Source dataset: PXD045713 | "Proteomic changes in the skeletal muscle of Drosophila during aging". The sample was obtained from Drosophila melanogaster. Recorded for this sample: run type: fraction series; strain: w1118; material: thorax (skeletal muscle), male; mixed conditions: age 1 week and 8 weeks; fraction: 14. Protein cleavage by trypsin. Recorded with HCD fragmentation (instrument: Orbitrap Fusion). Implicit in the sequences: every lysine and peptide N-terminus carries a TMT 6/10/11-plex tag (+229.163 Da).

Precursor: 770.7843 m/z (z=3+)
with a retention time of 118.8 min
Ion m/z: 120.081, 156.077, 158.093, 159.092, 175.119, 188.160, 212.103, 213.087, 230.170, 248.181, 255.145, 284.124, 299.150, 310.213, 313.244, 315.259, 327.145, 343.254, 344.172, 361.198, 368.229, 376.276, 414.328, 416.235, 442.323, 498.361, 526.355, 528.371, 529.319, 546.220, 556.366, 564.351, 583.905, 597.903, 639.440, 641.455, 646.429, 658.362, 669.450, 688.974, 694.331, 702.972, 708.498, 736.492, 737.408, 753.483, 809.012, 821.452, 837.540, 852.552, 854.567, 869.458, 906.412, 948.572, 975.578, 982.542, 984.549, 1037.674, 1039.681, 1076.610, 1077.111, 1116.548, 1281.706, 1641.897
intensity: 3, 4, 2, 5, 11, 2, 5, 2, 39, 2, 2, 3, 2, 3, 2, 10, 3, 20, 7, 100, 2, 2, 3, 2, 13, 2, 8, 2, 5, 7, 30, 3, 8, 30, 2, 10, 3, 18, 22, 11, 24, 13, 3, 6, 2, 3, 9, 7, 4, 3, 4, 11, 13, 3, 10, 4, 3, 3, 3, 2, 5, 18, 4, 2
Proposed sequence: LVNLPAKPIPDAFDWR, probability 99%
Elemental formula: C104[13C]8H174N24[15N]2O26 | Theoretical neutral mass: 2309.3302 Da | Matched intensity: 78% | Observed mass: 2309.331 Da
Peak identities: 120.081: imm(F), 158.093: y1-NH3, 159.092: imm(W), 175.119: y1, 213.087: int. PD, 230.170: whole tag, 284.124: int. PDA, 315.259: a1, 343.254: b1, 344.172: y2-NH3, 361.198: y2, 414.328: a2, 442.323: b2, 526.355: int. PAK, 528.371: a3, 546.220: int. PDAFD, 556.366: b3, 597.903: b7++, 639.440: int. LPAK, 641.455: a4, 646.429: b8++, 669.450: b4, 694.331: y5, 702.972: b9++, 736.492: int. PAKPI, 737.408: y10++, 809.012: b11++, 821.452: y12++, 837.540: b6, 906.412: y7, 975.578: b14++, 984.549: y15++, 1116.548: y9, 1641.897: y12